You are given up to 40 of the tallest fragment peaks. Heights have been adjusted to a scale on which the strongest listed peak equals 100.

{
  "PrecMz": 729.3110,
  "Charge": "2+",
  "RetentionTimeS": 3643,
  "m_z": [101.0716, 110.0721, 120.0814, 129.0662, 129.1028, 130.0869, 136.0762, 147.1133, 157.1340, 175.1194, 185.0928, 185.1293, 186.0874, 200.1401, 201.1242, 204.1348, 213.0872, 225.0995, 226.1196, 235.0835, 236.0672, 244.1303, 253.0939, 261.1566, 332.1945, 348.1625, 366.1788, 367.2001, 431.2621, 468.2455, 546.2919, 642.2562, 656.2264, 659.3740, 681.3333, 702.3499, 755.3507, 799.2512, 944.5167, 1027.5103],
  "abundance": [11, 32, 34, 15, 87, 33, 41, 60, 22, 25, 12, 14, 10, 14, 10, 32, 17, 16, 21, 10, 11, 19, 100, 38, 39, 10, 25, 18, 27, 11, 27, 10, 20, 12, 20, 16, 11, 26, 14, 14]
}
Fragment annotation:
m/z 147.1133: y1
m/z 261.1566: y2
m/z 332.1945: y3
m/z 431.2621: y4
m/z 546.2919: y5
m/z 659.3740: y6
m/z 185.1293: b2
m/z 799.2512: b7
m/z 129.1028: y1-H2O
m/z 130.0869: y1-NH3
m/z 244.1303: y2-NH3
m/z 157.1340: a2
m/z 136.0762: imm. Y
Shortlist:
#1 LAPDYDALDVANK plus an iron(III) ion in place of three protons (+52.911 Da), site not determined: probable
From protein: Large ribosomal subunit protein uL23 (RPL23A, P62750)
Position in protein: 140-152
Taxon: Homo sapiens

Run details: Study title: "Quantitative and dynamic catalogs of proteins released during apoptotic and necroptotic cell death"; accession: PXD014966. The sample was obtained from Homo sapiens. The sample: time: 7 h; method: label-free. Protein cleavage by trypsin. Fragmentation used: HCD.